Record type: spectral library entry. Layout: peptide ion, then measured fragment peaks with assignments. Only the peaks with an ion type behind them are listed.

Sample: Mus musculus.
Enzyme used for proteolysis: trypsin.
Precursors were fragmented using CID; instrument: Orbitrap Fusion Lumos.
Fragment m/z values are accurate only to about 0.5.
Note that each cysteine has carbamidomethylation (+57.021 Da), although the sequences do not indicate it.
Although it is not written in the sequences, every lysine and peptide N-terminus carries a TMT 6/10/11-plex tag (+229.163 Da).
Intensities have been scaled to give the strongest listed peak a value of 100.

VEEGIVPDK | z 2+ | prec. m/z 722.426
<pre>
301.3 <7.5> (a1)
329.3 <13.5> (b1)
376.3 <75.3> (y1)
458.3 <18.3> (b2)
559.3 <5.2> (a3)
587.4 <25.0> (b3)
588.4 <100.0> (y3)
589.3 <8.9> (y3 13C)
644.4 <26.7> (b4)
687.5 <38.8> (y4)
713.5 <26.6> (precursor-H2O++)
757.5 <51.5> (b5)
758.5 <7.0> (b5 13C)
783.6 <5.5> (y5-NH3)
800.5 <11.6> (y5)
828.5 <6.0> (a6)
856.6 <83.8> (b6)
857.6 <34.4> (y6)
858.6 <5.7> (y6 13C)
986.7 <14.7> (y7)
1068.6 <74.3> (b8)
1069.6 <10.6> (b8 13C)
1097.6 <5.3> (y8-H2O)
1115.7 <21.8> (y8)
</pre>
Confidence in the match: firm

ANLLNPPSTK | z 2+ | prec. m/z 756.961
<pre>
301.3 <10.6> (b1)
376.4 <18.5> (y1)
415.4 <31.1> (b2)
477.5 <12.9> (y2)
500.5 <29.1> (a3)
528.5 <61.4> (b3)
529.4 <9.6> (b3 13C)
546.5 <7.3> (y3-H2O)
564.5 <26.3> (y3)
613.6 <13.0> (a4)
641.6 <100.0> (b4)
642.6 <10.6> (b4 13C)
661.6 <55.6> (y4)
727.6 <25.7> (a5)
740.5 <21.6> (y5-H2O)
741.4 <8.9> (y5-H2O 13C)
852.6 <10.9> (b6)
872.6 <59.0> (y6)
873.6 <8.9> (y6 13C)
985.7 <24.3> (y7)
1098.7 <7.3> (y8)
1212.8 <7.9> (y9)
</pre>
Confidence in the match: firm

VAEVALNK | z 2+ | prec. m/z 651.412
<pre>
301.2 <23.8> (a1)
329.3 <41.9> (b1)
376.3 <28.9> (y1)
400.3 <26.0> (b2)
473.3 <10.3> (y2-NH3)
490.3 <51.4> (y2)
501.4 <10.0> (a3)
529.4 <80.1> (b3)
530.4 <7.3> (b3 13C)
603.4 <42.7> (y3)
604.4 <6.7> (y3 13C)
628.4 <65.1> (b4)
629.4 <28.3> (b4 13C)
642.7 <65.3> (precursor-H2O++)
674.5 <68.4> (y4)
675.5 <12.3> (y4 13C)
699.4 <53.0> (b5)
700.5 <9.2> (b5 13C)
773.5 <60.2> (y5)
774.7 <13.5> (y5 13C)
812.5 <38.8> (b6)
813.6 <8.0> (b6 13C)
884.6 <8.0> (y6-H2O)
902.6 <35.3> (y6)
926.6 <20.9> (b7)
927.6 <11.2> (b7 13C)
973.6 <100.0> (y7)
974.6 <29.9> (y7 13C)
</pre>
Confidence in the match: firm

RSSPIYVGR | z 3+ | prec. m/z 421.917
<pre>
158.1 <15.7> (y1-NH3)
175.1 <38.0> (y1)
280.6 <18.0> (b3++)
331.2 <27.7> (y3)
386.2 <100.0> (b1 or b5++)
416.1 <59.3> (precursor-H2O+++)
467.5 <38.7> (b6++)
494.3 <68.9> (y4)
495.3 <13.1> (y4 13C)
543.3 <24.1> (b3-NH3)
545.4 <40.2> (b8++)
704.4 <17.1> (y6)
</pre>
Confidence in the match: firm